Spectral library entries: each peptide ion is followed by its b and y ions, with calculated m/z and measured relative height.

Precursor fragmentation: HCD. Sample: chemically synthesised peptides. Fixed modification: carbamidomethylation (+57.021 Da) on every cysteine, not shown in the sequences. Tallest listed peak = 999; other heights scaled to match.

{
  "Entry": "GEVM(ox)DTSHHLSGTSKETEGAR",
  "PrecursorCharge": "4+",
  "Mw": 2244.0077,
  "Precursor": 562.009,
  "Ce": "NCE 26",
  "mz": [175.12,187.07,286.14,303.18,432.22,433.18,458.23,503.92,518.26,532.93,533.27,561.77,566.61,571.59,604.95,618.31,648.29,653.97,662.31,667.29,686.84,686.99,728.31,792.36,849.41,906.93],
  "y": [32,342,103,64,52,56,95,31,55,76,173,774,95,76,497,83,71,999,76,26,57,775,44,81,54,73],
  "label": ["y1","b2","b3","y3","y4","b4","y13^3+","y14^3+","y10^2+","y15^3+","y5","y11^2+","y16^3+","b16^3+","y17^3+","y12^2+","b18^3+","y18^3+","y6","b19^3+","y13^2+","y19^3+","b14^2+","b15^2+","y16^2+","y17^2+"]
}

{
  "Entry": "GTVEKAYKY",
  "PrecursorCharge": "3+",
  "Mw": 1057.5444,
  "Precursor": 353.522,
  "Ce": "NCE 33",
  "mz": [159.08,182.08,258.14,310.18,336.69,401.21,450.74,473.24,544.28,672.37,801.41],
  "y": [397,769,189,999,157,135,219,349,470,535,295],
  "label": ["b2","y1","b3","y2","y5^2+","y6^2+","y7^2+","y3","y4","y5","y6"]
}

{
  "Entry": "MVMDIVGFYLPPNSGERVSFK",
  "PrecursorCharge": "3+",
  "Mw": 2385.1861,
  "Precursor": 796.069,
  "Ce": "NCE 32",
  "mz": [147.11,231.12,294.18,362.16,381.21,477.18,512.26,560.79,590.27,609.32,636.38,665.86,689.34,747.39,820.93,822.45,849.44,898.97,909.48,955.51,1013.03,1023.52,1078.55,1120.57,1217.63,1330.71,1493.77,1697.86],
  "y": [73,317,20,25,23,218,15,108,59,999,16,61,32,42,37,26,112,96,40,35,30,35,56,174,930,97,50,25],
  "label": ["y1","b2","y2","b3","y3","b4","y9^2+","y10^2+","b5","y11^2+","y5","y12^2+","b6","y13^2+","y14^2+","y7","y15^2+","y16^2+","y8","y17^2+","y18^2+","y9","y19^2+","y10","y11","y12","y13","y15"]
}

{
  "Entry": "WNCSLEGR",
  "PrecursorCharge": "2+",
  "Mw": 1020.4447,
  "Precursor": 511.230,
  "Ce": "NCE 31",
  "mz": [175.12,232.14,301.13,361.18,418.19,461.16,474.27,561.30,721.33,835.37],
  "y": [78,346,132,222,28,44,302,441,999,765],
  "label": ["y1","y2","b2","y3","y7^2+","b3","y4","y5","y6","y7"]
}

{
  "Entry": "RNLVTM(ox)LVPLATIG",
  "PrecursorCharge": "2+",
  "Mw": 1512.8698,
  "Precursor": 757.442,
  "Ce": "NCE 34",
  "mz": [189.12,290.17,361.21,384.24,422.74,472.27,483.30,520.80,571.34,577.34,584.35,612.86,663.38,731.39,844.47,943.54,1153.68,1224.71,1243.73,1325.76],
  "y": [126,24,18,32,159,127,38,60,106,13,20,10,10,153,266,999,53,71,73,68],
  "label": ["y2","y3","y4","b3","b7^2+","b8^2+","b4","b9^2+","y6","b10^2+","b5","b11^2+","b12^2+","b6","b7","b8","b10","b11","y12","b12"]
}

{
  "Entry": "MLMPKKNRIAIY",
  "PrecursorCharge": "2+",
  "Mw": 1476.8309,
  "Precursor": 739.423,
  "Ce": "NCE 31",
  "mz": [182.08,245.13,295.17,376.17,439.27,500.28,503.31,551.84,556.83,592.34,617.36,635.39,673.90,749.43,877.53,999.56,1005.62,1102.67,1183.68,1233.71,1346.80],
  "y": [101,951,54,71,13,39,125,983,33,177,388,70,50,191,334,12,165,999,25,180,18],
  "label": ["y1","b2","y2","b3","y7^2+","b8^2+","y8^2+","y9^2+","b9^2+","b10^2+","y10^2+","y5","y11^2+","y6","y7","b8","y8","y9","b10","y10","y11"]
}

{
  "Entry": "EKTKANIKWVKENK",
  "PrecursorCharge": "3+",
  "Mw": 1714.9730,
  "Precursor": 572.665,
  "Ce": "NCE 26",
  "mz": [147.11,258.14,261.16,359.19,390.20,402.22,457.28,466.27,487.29,518.29,550.32,558.32,599.85,615.35,617.36,663.90,679.40,728.42,729.92,785.44,785.45,803.44,913.55],
  "y": [134,89,234,51,83,136,188,91,43,155,144,49,98,199,173,82,139,199,999,305,305,447,53],
  "label": ["y1","b2","y2","b3","y3","y6^2+","b8^2+","y7^2+","b4","y4","b9^2+","b5","b10^2+","y10^2+","y5","b11^2+","y11^2+","b12^2+","y12^2+","b13^2+","b7","y6","b8"]
}

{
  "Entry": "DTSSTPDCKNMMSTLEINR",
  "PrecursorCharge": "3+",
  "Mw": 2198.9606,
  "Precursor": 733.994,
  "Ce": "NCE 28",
  "mz": [175.12,217.08,289.16,304.11,322.69,391.15,402.25,492.19,531.29,553.72,619.24,644.37,668.84,745.42,748.85,832.45,854.89,905.42,948.93,963.49,992.45,1094.53,1106.44,1208.58,1237.48],
  "y": [83,245,100,25,18,22,206,63,441,35,109,279,26,289,166,833,999,218,125,364,318,60,70,85,114],
  "label": ["y1","b2","y2","b3","y5^2+","b4","y3","b5","y4","b10^2+","b11^2+","y5","y11^2+","y6","y12^2+","y7","y14^2+","y15^2+","y16^2+","y8","y17^2+","y9","b10","y10","b11"]
}